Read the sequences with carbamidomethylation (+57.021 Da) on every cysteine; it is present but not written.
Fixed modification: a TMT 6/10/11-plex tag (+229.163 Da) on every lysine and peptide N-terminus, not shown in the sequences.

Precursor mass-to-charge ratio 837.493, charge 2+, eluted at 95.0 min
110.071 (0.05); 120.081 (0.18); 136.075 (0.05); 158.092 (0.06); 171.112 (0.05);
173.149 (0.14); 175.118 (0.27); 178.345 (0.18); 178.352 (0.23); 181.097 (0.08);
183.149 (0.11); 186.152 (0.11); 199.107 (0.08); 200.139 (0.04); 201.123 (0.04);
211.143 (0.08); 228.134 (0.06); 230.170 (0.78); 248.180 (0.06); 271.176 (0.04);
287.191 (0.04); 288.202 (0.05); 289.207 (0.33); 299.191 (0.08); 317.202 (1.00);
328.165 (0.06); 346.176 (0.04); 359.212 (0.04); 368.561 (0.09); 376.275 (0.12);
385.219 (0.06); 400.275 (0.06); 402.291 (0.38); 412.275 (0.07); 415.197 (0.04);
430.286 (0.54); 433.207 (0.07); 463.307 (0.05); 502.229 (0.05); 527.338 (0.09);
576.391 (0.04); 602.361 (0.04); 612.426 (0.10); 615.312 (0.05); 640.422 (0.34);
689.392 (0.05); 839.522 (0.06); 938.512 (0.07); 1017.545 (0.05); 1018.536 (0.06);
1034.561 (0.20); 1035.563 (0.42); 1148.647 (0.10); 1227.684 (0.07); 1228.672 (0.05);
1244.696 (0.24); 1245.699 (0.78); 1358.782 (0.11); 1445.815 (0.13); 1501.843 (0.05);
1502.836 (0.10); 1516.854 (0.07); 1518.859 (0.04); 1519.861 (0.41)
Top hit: SLPLPTFSSLNLR, very high, 99%
Formula: C74[13C]4H129N18[15N]O21
Calculated mass: 1672.9715 Da
Intensity explained: 58%
Bonds covered: 8 of 12
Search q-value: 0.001
Organism: Mus musculus
Neutral mass: 1672.971 Da
Order taken from the database: P5-F7, S9-N11
What each peak is: imm F at 120.081 | y1-NH3 at 158.092 | int. PT-CO at 171.112 | y1 at 175.118 | int. PT-H2O at 181.097 | int. LP-CO at 183.149 | int. PT at 199.107 | int. LN-CO at 200.139 | int. SL at 201.123 | int. LP at 211.143 | int. LN at 228.134 | whole tag at 230.170 | y2-NH3 at 271.176 | y2 at 288.202 | a1 at 289.207 | b1 at 317.202 | int. PTF-H2O at 328.165 | int. PTF at 346.176 | y3-NH3 at 385.219 | a2 at 402.291 | b2-H2O at 412.275 | b2 at 430.286 | int. PTFS at 433.207 | b3 at 527.338 | y5 at 602.361 | a4 at 612.426 | b4 at 640.422 | y6 at 689.392 | y9 at 1034.561 | y11 at 1244.696

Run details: The study's record names Homo sapiens and Mus musculus. Recorded for this sample: material: patient-derived xenograft tumor; clinical group: ER-positive breast cancer; fraction: 04. The digesting enzyme was trypsin. Fragmentation: HCD; instrument: LTQ Orbitrap.